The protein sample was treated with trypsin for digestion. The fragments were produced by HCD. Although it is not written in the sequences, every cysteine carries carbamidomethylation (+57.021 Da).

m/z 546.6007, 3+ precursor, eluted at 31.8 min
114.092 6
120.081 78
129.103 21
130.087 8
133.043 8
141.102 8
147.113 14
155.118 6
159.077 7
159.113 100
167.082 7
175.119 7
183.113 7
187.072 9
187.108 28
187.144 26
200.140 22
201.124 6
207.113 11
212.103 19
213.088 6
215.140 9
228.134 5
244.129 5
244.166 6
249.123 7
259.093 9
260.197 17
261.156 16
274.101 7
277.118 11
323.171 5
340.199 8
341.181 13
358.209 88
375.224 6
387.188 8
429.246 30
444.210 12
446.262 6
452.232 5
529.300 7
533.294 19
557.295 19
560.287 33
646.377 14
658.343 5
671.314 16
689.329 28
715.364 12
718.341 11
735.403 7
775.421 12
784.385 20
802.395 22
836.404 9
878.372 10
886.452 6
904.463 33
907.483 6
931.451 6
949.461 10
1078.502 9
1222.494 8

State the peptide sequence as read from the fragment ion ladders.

The precursor ion (m/z 546.6007, charge 3+) has a neutral mass of 1636.780 Da.

y-ion series, C-terminus onward, starting at 19.018 (water plus a proton):
y1 147.113: +128.095 = K
y2 261.156: +114.043 = N
y3 358.209: +97.053 = P
y4 429.246: +71.037 = A
y5 560.287: +131.041 = M
y6 689.329: +129.042 = E
y7 836.404: +147.075 = F
From the last y ion to the whole peptide (MH+): 801.38 = residues not identified by this step

b series, read from the N-terminus, beginning at a proton (1.007):
b 444.210: +443.203 = residues not identified by this step
b 557.295: +113.085 = L/I
b 658.343: +101.048 = T
b 715.364: +57.021 = G
b 802.395: +87.031 = S
b 949.461: +147.066 = F
b 1078.502: +129.041 = E

Together the steps give [gap 443.203]LTGSFEMAPNK, with each open stretch written as its mass. Mass does not tell L from I, so L stands for either.

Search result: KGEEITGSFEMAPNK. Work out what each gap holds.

Gap 443.203 -> KGEE (443.202)
Whole peptide: calculated 1636.777 Da, measured 1636.780.

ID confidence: 99%
Peak identities:
147.11,y1
261.16,y2
358.21,y3
429.25,y4
560.29,y5
689.33,y6
836.40,y7
444.21,b4
557.30,b5
658.34,b6
715.36,b7
802.40,b8
949.46,b9
1078.50,b10
129.10,y1-H2O
130.09,y1-NH3
244.13,y2-NH3
340.20,y3-H2O
341.18,y3-NH3
671.31,y6-H2O
784.39,b8-H2O
931.45,b9-H2O
529.30,a5
159.08,internal TG
187.07,internal GE
187.14,internal IT-CO
212.10,internal PN
215.14,internal IT
249.12,internal FE-CO
259.09,internal EE
277.12,internal FE
120.08,imm(F)
Looks chimeric with: SVEELSADIK, 2+, precursor 545.78. Ions: b2 187.11, y2 260.20, y3 375.22, y4 446.26, y5 533.29, y6 646.38, y7 775.42, y8 904.46